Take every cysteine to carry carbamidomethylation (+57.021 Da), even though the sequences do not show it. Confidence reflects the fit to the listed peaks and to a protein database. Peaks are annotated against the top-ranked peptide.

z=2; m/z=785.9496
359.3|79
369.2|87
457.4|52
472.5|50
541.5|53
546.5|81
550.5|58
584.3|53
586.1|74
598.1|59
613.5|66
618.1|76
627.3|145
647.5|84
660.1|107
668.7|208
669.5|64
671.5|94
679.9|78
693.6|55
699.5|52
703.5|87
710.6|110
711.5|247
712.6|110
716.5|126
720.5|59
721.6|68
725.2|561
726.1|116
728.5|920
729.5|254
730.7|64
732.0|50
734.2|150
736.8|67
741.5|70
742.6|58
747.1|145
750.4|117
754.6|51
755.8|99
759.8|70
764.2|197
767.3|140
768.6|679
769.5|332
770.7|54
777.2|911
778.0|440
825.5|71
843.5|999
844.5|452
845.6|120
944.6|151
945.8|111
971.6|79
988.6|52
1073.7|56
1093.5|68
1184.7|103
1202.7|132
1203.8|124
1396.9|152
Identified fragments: y(3) = 359.3, b(3) = 369.2, b(5) = 627.3, y(11)²⁺ = 679.9, y(6) = 728.5, y(6)+i = 729.5, parent-H2O²⁺ = 777.2, y(7) or b(7) = 843.5, y(8) = 944.6, b(8) = 971.6, y(9) = 1073.7, a(10) or y(10)-H2O = 1184.7, y(10) = 1202.7, y(10)+i = 1203.8, b(12) = 1396.9
Proposed peptide: VIREETDQKIALR
Probability correct: 99%
Bond coverage: 8 of 12
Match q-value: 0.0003
Protein match: RNA-binding protein KhpA (khpA, O31738)
Position in protein: 26-38

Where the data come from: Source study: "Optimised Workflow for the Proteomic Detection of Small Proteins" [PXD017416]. The biological material was derived from Bacillus subtilis subsp. subtilis str. 168. Experimental condition: strain: 168 trp+; material: cells (intracellular proteins); extract: Arg-C digest; method: LTQ Orbitrap Elite, CID. Ions fragmented via CID. Fragments were measured at unit resolution, so match them within 0.5 m/z.